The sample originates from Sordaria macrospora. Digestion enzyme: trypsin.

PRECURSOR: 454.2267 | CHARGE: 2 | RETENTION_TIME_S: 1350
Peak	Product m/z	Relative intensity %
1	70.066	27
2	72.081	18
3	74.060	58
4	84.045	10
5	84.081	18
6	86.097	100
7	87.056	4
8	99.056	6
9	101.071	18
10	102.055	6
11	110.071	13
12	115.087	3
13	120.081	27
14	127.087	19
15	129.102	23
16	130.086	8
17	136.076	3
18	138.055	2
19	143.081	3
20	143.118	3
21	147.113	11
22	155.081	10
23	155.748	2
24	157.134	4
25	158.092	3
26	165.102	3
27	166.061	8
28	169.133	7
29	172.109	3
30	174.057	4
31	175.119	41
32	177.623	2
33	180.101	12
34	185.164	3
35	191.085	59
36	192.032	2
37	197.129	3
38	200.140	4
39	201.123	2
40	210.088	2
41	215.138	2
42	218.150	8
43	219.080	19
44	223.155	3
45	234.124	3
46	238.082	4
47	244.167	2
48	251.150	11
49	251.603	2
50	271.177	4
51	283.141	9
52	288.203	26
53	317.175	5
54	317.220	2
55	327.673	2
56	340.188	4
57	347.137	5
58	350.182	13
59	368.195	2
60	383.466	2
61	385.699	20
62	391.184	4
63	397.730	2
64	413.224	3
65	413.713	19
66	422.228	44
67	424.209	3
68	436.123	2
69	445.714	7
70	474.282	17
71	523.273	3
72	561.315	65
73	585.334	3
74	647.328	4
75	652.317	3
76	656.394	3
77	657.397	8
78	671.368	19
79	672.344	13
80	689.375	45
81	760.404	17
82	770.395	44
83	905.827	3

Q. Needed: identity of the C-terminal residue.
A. R = arginine.

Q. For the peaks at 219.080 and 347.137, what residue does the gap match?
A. With a residue mass of 128.059, glutamine (Q) matches the gap of 128.057.

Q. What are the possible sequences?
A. M[Oxidation]AQSWLR
Match confidence: 0.99

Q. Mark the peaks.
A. 84.045 imm(Q-NH3), 86.097 imm(L/I), 101.071 imm(Q), 155.081 b2-CH4SO, 158.092 y1-NH3, 175.119 y1, 191.085 a2, 219.080 b2, 271.177 y2-NH3, 283.141 b3-CH4SO, 288.203 y2, 347.137 b3, 422.228 precursor-CH4SO^2+, 445.714 precursor-NH3^2+, 474.282 y3, 561.315 y4, 671.368 y5-H2O, 672.344 y5-NH3, 689.375 y5, 760.404 y6